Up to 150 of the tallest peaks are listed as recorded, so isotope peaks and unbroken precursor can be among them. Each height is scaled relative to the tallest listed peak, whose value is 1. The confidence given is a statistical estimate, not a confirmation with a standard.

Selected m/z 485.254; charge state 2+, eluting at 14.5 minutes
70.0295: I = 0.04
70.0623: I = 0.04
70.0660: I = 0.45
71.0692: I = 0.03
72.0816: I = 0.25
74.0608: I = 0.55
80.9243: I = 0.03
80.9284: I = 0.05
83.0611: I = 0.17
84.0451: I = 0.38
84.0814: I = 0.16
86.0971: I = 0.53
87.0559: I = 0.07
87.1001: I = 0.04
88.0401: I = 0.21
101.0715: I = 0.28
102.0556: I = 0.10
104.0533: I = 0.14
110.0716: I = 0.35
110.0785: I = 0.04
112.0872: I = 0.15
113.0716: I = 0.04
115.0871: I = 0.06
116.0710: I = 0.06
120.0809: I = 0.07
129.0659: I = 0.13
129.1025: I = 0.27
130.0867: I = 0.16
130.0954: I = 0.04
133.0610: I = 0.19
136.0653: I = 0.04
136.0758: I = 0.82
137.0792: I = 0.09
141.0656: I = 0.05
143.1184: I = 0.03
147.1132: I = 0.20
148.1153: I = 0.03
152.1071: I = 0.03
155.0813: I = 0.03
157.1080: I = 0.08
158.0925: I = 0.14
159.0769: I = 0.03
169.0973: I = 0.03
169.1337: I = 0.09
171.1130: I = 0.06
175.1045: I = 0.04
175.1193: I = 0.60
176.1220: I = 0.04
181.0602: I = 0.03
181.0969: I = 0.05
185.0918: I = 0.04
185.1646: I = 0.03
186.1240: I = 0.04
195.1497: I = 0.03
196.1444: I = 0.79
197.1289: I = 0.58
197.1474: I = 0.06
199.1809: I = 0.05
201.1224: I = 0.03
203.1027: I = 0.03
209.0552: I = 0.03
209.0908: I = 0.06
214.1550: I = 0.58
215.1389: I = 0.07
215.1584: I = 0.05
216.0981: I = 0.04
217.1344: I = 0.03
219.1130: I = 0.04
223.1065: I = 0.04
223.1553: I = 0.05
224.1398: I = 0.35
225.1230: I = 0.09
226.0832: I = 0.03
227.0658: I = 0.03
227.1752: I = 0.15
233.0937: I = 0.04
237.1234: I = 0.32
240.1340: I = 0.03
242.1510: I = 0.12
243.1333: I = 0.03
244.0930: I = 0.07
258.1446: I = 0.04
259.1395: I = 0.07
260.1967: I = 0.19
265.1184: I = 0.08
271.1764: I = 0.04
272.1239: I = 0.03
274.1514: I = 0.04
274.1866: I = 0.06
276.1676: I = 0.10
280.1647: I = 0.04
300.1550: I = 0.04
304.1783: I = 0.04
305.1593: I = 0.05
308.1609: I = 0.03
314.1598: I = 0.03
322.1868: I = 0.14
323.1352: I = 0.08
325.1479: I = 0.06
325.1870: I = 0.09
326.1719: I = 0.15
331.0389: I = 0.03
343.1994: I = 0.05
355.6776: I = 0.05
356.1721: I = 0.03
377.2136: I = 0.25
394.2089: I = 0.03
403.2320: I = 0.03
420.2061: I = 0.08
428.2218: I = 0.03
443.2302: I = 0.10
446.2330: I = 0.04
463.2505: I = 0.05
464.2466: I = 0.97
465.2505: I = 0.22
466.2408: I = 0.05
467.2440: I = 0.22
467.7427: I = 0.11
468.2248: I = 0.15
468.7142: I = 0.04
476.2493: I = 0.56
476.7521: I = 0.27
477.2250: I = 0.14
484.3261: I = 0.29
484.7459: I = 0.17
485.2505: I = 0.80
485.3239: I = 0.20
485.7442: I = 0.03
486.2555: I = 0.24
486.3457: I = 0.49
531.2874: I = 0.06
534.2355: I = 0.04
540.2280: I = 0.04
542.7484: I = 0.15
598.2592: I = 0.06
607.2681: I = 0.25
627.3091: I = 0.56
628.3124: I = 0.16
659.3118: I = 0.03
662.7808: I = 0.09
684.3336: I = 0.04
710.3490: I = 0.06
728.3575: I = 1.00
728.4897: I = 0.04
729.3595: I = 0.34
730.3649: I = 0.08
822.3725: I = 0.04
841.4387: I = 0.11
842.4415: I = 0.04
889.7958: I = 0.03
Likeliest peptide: QLTYSTTR (confidence 0.99)
PTMs: none
Cleavages seen: 7 of 7
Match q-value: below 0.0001
Stretches of unproven order: none
Fragment ions: y1+ at 175.1193, y2+ at 276.1676, y3+ at 377.2136, y4+ at 464.2466, y5+ at 627.3091, y5++ at 314.1598, y6+ at 728.3575, y7+ at 841.4387, b2+ at 242.1510, b3+ at 343.1994, y1-H2O+ at 157.1080, y1-NH3+ at 158.0925, y2-NH3+ at 259.1395, y4-H2O+ at 446.2330, y5-H2O++ at 305.1593, y6-H2O+ at 710.3490, y6-H2O++ at 355.6776, y6-NH3++ at 356.1721, b2-H2O+ at 224.1398, b2-NH3+ at 225.1230, b3-H2O+ at 325.1870, b3-NH3+ at 326.1719, a1+ at 101.0715, a2+ at 214.1550, p-H2O++ at 476.2493, p++ at 485.2505, int(TT-H2O) at 185.0918, int(LT-H2O) at 197.1289, int(TT) at 203.1027, int(LT) at 215.1389, int(TY-CO) at 237.1234, int(TY) at 265.1184, imm T at 74.0608, imm Q-NH3 at 84.0451, imm L/I at 86.0971, imm R-NH3 at 112.0872, imm Y at 136.0758, imm L/I isotope at 87.1001, imm Y isotope at 137.0792, y1+ isotope at 176.1220, a2+ isotope at 215.1584, y4+ isotope at 465.2505, p-H2O++ isotope at 476.7521, y5+ isotope at 628.3124, y6+ isotope at 729.3595, y6+ 2nd isotope at 730.3649, y7+ isotope at 842.4415

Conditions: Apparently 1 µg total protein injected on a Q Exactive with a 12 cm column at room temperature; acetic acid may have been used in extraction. Peptides were generated by digestion with trypsin. Fragmentation | HCD.